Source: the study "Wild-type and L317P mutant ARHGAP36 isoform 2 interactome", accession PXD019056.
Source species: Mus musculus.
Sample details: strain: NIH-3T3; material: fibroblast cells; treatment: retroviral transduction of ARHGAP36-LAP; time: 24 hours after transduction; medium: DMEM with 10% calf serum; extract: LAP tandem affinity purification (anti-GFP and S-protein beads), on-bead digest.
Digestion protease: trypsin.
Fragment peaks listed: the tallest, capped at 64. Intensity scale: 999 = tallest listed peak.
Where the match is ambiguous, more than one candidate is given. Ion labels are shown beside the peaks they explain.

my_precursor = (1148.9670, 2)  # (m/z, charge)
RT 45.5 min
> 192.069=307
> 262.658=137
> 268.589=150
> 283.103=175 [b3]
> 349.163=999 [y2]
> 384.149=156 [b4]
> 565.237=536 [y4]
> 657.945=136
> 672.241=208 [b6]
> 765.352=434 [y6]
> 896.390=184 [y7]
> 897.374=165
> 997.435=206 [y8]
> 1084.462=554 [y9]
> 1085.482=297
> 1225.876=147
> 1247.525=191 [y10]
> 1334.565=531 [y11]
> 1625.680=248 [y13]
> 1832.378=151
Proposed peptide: N(-nh3)GQTNC(pam)YQSYSTMSITDC(pam)R (prob. 0.40) or NGQ(-nh3)TNC(pam)YQSYSTMSITDC(pam)R (prob. 0.25)
Localization is not certain.